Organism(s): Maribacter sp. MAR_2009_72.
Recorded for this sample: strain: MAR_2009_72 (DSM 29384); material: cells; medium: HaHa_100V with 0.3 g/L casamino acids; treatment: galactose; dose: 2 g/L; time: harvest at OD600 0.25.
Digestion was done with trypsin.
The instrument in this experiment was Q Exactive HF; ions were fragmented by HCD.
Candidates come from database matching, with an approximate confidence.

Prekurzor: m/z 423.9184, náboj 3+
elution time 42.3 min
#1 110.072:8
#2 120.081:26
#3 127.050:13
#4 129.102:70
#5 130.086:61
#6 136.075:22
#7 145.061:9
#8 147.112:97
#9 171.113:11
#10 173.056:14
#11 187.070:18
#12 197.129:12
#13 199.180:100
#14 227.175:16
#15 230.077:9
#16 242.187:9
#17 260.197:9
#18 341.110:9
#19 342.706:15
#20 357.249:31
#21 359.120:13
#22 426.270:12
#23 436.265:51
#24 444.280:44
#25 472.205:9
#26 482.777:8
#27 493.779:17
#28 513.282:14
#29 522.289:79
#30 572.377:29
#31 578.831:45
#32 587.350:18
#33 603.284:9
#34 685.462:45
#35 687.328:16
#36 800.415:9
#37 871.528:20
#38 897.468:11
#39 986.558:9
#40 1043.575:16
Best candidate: ILGN(deam)GELKSPLK [confident, 99%]
PTMs: deamidation on N4
Theoretical neutral mass: 1268.7340 Da
Precursor mass error: -0.5 ppm
Cleavages seen: 10 of 11
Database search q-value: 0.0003
Assigned peaks:
147.11,y1 +K
260.20,y2 +L
357.25,y3 +P
444.28,y4 +S
572.38,y5 +K
685.46,y6 +L
871.53,y8 +GE
436.27,y8^2+
986.56,y9 +N(deam)
493.78,y9^2+
1043.58,y10 +G
522.29,y10^2+
578.83,y11^2+ +L
227.18,b2 +IL
129.10,y1-H2O
130.09,y1-NH3
242.19,y2-H2O
426.27,y4-H2O
513.28,y10-H2O^2+
199.18,a2
145.06,internal GN(deam)-CO
171.11,internal LG
173.06,internal GN(deam)
187.07,internal GE
230.08,internal GN(deam)G
359.12,internal GN(deam)GE